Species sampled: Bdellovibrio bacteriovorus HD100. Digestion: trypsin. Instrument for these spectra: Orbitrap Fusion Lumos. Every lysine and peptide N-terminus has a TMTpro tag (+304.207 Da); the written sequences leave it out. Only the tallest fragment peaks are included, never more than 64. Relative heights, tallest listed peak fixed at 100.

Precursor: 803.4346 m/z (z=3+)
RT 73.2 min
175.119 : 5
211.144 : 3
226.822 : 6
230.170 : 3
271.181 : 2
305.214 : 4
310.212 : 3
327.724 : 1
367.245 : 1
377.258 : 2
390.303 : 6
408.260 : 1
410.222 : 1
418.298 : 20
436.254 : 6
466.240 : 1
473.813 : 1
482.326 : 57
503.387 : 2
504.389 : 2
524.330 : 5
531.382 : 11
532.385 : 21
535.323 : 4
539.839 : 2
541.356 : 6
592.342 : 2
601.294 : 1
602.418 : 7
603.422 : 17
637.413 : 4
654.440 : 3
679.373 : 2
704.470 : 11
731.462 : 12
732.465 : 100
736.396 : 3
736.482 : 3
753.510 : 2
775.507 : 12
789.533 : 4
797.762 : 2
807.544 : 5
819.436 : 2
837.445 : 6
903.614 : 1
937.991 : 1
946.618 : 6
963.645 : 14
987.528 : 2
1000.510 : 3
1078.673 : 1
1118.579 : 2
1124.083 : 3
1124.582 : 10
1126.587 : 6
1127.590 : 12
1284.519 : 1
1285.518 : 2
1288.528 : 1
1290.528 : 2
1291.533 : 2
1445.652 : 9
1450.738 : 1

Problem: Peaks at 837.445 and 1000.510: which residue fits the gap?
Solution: The residue mass of tyrosine (Y) is 163.063, which matches the gap of 163.065.

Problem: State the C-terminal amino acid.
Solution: That is arginine (R).

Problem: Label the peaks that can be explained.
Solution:
y1 +R 175.119
y4 +PIR 541.356
y4²⁺ 271.181
y5 +L 654.440
y5²⁺ 327.724
y6 +V 753.510
y6²⁺ 377.258
y8 +PL 963.645
y8²⁺ 482.326
y9 +D 1078.673
y9²⁺ 539.839
b1 +M 436.254
b2 +V 535.323
b3 +G 592.342
b4 +S 679.373
b5 +G 736.396
b6 +T 837.445
b7 +Y 1000.510
b11 1445.652
y4-NH3 524.330
y5-NH3 637.413
y6-NH3 736.482
y8-NH3 946.618
y8-NH3²⁺ 473.813
b6-H2O 819.436
a1 408.260
parent-NH3³⁺ 797.762
int(PLV) 310.212
int(PIR) 367.245
cleaved tag 305.214

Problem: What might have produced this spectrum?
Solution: MVGSGTYNSEDPLVLPIRR, 0.99

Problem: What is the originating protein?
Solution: Stress response protein (yhbH, Q6MR69), residues 155 to 173.